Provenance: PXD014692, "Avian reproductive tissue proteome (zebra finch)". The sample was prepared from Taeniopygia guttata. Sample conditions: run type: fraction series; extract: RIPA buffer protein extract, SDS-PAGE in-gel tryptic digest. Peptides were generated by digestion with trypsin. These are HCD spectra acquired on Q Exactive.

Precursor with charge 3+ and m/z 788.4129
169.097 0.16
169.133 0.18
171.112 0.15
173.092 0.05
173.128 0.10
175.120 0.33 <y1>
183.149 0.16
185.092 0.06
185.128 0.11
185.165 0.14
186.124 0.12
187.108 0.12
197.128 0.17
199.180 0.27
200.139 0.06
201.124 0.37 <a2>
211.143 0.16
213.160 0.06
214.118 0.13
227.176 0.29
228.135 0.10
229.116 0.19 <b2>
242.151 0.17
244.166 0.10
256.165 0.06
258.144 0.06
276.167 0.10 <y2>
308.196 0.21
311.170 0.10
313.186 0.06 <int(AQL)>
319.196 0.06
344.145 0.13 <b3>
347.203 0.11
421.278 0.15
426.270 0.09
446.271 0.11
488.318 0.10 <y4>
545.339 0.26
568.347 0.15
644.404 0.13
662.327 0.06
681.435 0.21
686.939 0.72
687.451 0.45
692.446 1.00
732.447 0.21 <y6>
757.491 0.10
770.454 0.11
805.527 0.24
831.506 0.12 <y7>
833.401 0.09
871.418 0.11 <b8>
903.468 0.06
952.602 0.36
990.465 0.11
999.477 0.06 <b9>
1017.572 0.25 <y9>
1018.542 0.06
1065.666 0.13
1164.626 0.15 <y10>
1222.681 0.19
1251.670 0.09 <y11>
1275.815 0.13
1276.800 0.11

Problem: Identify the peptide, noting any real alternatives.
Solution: DLDVNKDAQLSFGEVMLLVTR [99%]

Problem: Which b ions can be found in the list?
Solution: b2, b3, b8 and b9.